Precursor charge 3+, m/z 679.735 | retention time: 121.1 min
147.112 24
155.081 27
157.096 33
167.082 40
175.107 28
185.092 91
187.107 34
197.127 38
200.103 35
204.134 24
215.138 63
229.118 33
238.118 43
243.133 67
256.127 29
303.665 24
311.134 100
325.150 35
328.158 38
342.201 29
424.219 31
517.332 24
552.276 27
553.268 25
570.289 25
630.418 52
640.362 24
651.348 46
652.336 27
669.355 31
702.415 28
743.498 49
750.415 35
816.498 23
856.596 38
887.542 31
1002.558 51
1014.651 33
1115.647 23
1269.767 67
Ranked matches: {"QAQIEVVPSASALIIK(cm)ALK": "70%"}
Fragment annotation:
* 147.112 = y1
* 517.332 = y4
* 630.418 = y5
* 743.498 = y6
* 856.596 = y7
* 1014.651 = y9
* 1269.767 = y12
* 200.103 = b2
* 328.158 = b3
* 570.289 = b5
* 669.355 = b6
* 311.134 = b3-NH3
* 424.219 = b4-NH3
* 552.276 = b5-H2O
* 553.268 = b5-NH3
* 651.348 = b6-H2O
* 652.336 = b6-NH3
* 750.415 = b7-H2O
* 157.096 = internal-PS-CO
* 167.082 = internal-PS-H2O
* 185.092 = internal-PS
* 197.127 = internal-VP
* 215.138 = internal-IE-CO
* 229.118 = internal-EV
* 238.118 = internal-PSA-H2O
* 243.133 = internal-IE
* 256.127 = internal-PSA
* 342.201 = internal-IEV

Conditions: Species in the dataset: Caenorhabditis elegans and Homo sapiens. Enzymatic digestion was performed using trypsin. Spectra were recorded on Q Exactive HF using HCD fragmentation.